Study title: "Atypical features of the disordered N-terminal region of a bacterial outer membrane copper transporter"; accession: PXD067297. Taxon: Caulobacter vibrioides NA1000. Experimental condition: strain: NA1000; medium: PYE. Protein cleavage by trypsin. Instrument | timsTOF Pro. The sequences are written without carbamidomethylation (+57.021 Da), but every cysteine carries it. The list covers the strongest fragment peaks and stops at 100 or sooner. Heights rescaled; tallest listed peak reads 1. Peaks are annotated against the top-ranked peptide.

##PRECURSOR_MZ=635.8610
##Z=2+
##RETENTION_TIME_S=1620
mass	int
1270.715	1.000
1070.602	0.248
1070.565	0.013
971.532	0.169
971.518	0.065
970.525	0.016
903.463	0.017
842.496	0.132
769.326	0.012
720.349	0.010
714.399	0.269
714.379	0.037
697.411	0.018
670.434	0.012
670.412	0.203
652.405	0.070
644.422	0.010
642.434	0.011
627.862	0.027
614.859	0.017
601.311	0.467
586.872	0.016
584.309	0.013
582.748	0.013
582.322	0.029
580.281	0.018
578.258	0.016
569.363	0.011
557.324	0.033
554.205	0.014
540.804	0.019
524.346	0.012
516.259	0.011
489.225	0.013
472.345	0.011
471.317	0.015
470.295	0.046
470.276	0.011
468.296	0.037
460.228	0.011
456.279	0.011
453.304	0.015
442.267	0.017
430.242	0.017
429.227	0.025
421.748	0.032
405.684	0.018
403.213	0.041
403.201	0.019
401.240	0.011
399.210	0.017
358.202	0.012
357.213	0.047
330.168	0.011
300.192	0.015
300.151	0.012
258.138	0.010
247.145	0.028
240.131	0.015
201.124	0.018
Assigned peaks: 1270.715 [precursor] | 601.311 [y_5] | 714.399 [y_6] | 1070.602 [y_9] | 670.412 [b_6] | 971.532 [y_8] | 842.496 [y_7] | 652.405 [b_6-18] | 357.213 [int. VEK] | 470.295 [int. VEKL] | 403.213 [y_3] | 557.324 [b_5] | 421.748 [y_7^2] | 429.227 [b_4] | 201.124 [b_2] | 300.192 [b_3] | 401.240 [a_4] | 456.279 [int. VVEK]
First choice: TVVEKLPTPMR (secure)
Elemental formula: C56H99N15O16S | Calculated mass: 1269.7115 Da | Bond coverage: 6 of 10 | From protein: 1-deoxy-D-xylulose-5-phosphate synthase (dxs, B8GXC4) | Neutral mass: 1269.707 Da